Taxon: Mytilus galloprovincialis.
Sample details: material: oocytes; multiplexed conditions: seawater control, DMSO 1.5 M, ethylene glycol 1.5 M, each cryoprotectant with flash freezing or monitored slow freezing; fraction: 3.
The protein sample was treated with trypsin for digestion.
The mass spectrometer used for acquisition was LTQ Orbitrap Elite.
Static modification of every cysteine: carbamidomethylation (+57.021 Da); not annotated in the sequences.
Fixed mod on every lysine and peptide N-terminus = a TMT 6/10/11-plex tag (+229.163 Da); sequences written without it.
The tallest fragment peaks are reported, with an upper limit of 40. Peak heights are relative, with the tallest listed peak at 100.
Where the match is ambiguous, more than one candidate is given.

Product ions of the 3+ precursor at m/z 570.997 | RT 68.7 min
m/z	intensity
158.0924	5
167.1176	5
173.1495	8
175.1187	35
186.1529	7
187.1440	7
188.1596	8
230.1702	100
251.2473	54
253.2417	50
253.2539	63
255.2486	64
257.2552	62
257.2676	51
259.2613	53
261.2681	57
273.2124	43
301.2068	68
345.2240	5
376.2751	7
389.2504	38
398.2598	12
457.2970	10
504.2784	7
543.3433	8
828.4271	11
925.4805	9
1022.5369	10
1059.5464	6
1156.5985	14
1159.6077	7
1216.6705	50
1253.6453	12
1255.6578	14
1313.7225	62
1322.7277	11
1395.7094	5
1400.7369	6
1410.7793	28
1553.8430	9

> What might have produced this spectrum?
APPPEKEDTIR
Confidence: firm

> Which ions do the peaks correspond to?
y1-NH3	158.0924
y1	175.1187
tag ion	230.1702
a1	273.2124
b1	301.2068
y3	389.2504
b2	398.2598
y4	504.2784
internal PEKED	828.4271
internal PPEKED	925.4805
y8	1216.6705
y9	1313.7225
b8	1322.7277
y10	1410.7793

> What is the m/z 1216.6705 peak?
Ion: y8. m/z: 1216.6705. Corresponds to the last 8 residues (PEKEDTIR), charge 1+.

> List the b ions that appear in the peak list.
b1, b2 and b8.

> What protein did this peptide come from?
Sulfhydryl light chain (MGAL_10B060942, A0A8B6HJD5), residues 77 to 87 (shared; other genes: 1).